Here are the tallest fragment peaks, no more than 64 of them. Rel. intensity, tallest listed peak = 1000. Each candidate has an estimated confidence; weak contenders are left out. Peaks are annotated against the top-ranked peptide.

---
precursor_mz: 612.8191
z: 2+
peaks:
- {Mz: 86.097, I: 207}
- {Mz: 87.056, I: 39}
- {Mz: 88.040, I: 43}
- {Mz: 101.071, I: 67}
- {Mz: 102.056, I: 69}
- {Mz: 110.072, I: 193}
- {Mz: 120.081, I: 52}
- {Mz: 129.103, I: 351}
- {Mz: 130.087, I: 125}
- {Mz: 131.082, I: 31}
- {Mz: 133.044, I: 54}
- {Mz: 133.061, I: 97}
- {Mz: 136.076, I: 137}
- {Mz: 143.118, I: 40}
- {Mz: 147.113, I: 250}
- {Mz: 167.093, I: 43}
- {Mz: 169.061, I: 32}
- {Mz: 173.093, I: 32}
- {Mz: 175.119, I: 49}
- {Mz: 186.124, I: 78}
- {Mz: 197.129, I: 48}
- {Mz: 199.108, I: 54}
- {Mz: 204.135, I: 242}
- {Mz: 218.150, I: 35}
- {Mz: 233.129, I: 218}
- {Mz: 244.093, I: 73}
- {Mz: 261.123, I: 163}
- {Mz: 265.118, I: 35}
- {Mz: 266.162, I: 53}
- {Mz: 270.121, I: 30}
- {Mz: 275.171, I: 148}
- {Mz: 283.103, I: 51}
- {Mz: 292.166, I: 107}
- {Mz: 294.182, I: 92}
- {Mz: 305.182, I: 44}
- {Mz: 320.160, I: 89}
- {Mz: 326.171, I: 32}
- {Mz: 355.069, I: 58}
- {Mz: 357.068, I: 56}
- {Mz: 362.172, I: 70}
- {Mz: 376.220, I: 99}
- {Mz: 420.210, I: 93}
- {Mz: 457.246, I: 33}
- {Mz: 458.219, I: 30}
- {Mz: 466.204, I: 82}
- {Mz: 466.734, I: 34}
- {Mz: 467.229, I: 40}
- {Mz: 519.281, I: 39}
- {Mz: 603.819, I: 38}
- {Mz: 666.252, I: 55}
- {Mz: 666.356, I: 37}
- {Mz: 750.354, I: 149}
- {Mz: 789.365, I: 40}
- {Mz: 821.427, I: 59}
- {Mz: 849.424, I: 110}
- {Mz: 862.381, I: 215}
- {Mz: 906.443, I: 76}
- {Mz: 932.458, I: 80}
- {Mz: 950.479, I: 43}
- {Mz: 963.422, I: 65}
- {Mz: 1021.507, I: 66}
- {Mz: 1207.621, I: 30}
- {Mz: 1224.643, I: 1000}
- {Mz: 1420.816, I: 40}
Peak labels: {"147.113": "y1 +K", "204.135": "y2 +G", "275.171": "y3 +A", "376.220": "y4 +T", "466.204": "b4", "750.354": "b7 +LGN", "849.424": "b8 +V", "950.479": "b9 +T", "1021.507": "b10 +A", "129.103": "y1-H2O", "130.087": "y1-NH3", "186.124": "y2-H2O", "932.458": "b9-H2O", "466.734": "b9-H2O++", "467.229": "b9-NH3++", "167.093": "a1", "266.162": "a2", "821.427": "a8", "603.819": "precursor-H2O++", "86.097": "imm(L/I)", "87.056": "imm(N)", "88.040": "imm(D)", "110.072": "imm(H)"}
Rank 1: (+57.02)-HVGDLGNVTAGK
Conf.: tentative, 60%
Close rivals: H(+57.02)VGDLGNVTAGK (doubtful, 5%)
The doubt is over which residue is modified.
Observed mass: 1223.624 Da

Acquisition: Sample: Mus musculus. Experimental condition: strain: NOD; material: pancreatic islets. The proteins had been digested by trypsin. The experiment used timsTOF as its mass spectrometer. These are deconvoluted peaks, so an ion of higher charge, the precursor included, can appear at its 1+ m/z.